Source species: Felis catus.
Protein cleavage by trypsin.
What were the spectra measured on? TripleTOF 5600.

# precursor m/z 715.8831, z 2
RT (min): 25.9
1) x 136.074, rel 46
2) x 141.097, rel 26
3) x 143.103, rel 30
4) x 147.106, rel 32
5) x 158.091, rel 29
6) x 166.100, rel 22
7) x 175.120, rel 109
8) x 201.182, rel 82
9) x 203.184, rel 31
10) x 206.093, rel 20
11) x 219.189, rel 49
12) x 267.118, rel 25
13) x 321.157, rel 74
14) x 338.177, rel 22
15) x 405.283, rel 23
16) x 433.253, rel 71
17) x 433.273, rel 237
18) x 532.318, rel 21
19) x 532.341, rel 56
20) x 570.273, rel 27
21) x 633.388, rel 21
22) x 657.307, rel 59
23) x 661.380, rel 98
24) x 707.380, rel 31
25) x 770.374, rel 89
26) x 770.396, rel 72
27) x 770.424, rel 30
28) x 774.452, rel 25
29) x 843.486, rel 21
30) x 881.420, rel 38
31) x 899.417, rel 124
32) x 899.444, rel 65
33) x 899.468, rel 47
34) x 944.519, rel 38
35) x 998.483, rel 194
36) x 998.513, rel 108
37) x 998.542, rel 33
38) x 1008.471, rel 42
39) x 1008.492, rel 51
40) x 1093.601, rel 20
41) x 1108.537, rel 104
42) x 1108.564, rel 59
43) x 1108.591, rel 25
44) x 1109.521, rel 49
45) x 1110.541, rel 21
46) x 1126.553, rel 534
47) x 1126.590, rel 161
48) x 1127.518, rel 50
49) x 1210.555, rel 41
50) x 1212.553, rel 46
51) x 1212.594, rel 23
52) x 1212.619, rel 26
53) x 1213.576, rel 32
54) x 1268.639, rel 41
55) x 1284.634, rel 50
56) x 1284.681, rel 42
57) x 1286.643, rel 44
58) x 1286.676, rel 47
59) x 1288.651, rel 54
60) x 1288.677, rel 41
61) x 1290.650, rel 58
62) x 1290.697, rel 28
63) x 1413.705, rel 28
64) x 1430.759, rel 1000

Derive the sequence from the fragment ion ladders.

For precursor m/z 715.8831 and charge 2+: neutral mass 1429.752 Da.

y series, reading in from the C-terminus, initial value water plus a proton (19.018):
y1 175.120: +156.102 = R
y2 338.177: +163.057 = Y
y4 570.273: +232.096 = perhaps M + T (order unknown)
y5 657.307: +87.034 = S
y6 770.396: +113.089 = L/I
The last y ion falls 660.36 short of MH+, which corresponds to a gap, left open

We read the b series from the N-terminus, starting from a proton (1.007):
b1 433.273: +432.266 = Q with the terminal +304.21
b2 532.341: +99.068 = V
b3 661.380: +129.039 = E
b4 774.452: +113.072 = L/I

Reading, N- to C-terminus: [+304.2054]-QVELS<gap 232.096>YR (unresolved stretches are given as masses). I and L are not distinguished.

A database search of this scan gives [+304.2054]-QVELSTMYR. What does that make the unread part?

TM accounts for the 232.096 gap (calc. 232.088).
The whole peptide comes to 1429.754 Da, against 1429.752 measured.

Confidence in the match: 0.99
Labelled peaks: Imm-Y = 136.074; y1-NH3 = 158.091; y1 = 175.120; y2-NH3 = 321.157; y2 = 338.177; a1 = 405.283; b1 = 433.273; b2 = 532.341; y4 = 570.273; a3 = 633.388; y5 = 657.307; b3 = 661.380; parent-NH3^2 = 707.380; y6 = 770.396; b4 = 774.452; b5-H2O = 843.486; y7-H2O = 881.420; y7 = 899.417; b6-H2O = 944.519; y8 = 998.483; b7 = 1093.601; parent = 1430.759